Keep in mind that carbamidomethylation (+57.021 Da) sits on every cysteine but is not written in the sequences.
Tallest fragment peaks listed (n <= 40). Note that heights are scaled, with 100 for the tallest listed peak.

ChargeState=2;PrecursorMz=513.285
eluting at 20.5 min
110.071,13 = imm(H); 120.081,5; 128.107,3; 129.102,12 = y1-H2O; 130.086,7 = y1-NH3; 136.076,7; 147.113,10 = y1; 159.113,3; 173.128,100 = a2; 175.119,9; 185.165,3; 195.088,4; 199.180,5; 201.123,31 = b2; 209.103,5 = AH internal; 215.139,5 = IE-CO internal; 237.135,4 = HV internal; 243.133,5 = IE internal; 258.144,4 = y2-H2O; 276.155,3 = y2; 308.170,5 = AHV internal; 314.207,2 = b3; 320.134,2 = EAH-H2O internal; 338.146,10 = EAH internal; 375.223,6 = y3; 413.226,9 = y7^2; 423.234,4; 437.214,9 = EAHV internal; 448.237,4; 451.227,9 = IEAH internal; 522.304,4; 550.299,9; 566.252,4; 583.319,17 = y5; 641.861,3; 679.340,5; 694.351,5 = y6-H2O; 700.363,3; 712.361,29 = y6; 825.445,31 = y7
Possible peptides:
1. SLIEAHVEK	0.99
Matched intensity: 82%; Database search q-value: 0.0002; Observed mass: 1024.555 Da; Residues whose order the peaks leave open: S1-L2, A5-H6

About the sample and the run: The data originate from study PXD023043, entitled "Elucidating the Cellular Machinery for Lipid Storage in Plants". Organism: Nicotiana benthamiana. Recorded for this sample: material: leaf GFP affinity capture eluate; extract: GFP-Trap pull-down, in-gel trypsin digest. The digest was prepared with trypsin. Instrument = Q Exactive.